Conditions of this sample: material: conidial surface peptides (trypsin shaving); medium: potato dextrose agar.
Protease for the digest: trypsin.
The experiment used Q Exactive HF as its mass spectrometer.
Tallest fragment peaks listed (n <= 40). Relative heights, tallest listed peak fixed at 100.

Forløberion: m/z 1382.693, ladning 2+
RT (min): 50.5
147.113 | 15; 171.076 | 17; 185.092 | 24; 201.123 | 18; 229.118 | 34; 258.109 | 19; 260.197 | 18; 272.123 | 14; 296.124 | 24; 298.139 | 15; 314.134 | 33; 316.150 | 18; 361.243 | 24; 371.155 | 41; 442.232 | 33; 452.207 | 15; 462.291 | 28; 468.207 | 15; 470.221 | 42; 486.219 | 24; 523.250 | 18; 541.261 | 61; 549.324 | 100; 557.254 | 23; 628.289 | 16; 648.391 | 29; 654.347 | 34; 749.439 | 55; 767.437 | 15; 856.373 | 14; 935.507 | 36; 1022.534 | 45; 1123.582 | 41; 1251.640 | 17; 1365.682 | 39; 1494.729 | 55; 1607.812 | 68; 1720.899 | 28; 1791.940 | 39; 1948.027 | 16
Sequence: VESTSPSEGVAIIENQTSGQ[+0.9840]TVSTTLK - good, 95%
Monoisotopic mass: 2763.3662 Da | Intensity explained: 83% | Backbone bonds with an ion: 19 of 26 | Source protein: Aspergillopepsin, putaitve (AFUA_7G01200, Q4WAG2) | Residues: 168-194 | Stretches of unproven order: V1-E2, T4-E8, G9-V10, G19-Q20
Fragment assignments:
147.113: y1
185.092: internal SP
201.123: a2
229.118: b2
260.197: y2
272.123: internal SPS
296.124: internal PSE-H2O
298.139: b3-H2O
314.134: internal PSE
316.150: b3
361.243: y3
371.155: internal PSEG
462.291: y4
470.221: internal PSEGV
486.219: b5-H2O
541.261: internal PSEGVA
549.324: y5
648.391: y6
749.439: y7
856.373: b9-H2O
935.507: y9
1022.534: y10
1123.582: y11
1251.640: y12
1365.682: y13
1494.729: y14
1607.812: y15
1720.899: y16
1791.940: y17
1948.027: y19